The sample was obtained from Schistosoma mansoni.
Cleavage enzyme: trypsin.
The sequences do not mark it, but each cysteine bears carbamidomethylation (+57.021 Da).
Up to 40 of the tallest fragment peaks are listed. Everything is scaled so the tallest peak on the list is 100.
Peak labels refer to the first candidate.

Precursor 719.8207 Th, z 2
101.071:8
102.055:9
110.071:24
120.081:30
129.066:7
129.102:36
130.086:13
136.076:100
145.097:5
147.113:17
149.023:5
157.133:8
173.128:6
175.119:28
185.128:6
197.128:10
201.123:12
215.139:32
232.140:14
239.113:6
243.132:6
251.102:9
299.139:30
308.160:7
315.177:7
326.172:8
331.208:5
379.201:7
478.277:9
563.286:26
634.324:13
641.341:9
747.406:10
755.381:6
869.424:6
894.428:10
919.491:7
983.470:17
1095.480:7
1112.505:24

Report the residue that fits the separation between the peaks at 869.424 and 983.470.
The residue mass of asparagine (N) is 114.043, which matches the gap of 114.046.

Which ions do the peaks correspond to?
175.119 is y1 | 232.140 is y2 | 331.208 is y3 | 478.277 is y4 | 641.341 is y5 | 755.381 is y6 | 869.424 is y7 | 983.470 is y8 | 1112.505 is y9 | 1095.480 is y9-NH3 | 299.139 is a2 | 102.055 is Imm-E | 120.081 is Imm-F | 136.076 is Imm-Y

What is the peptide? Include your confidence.
YYENNNYFVGR
Probability: 0.99
Not ruled out: n/a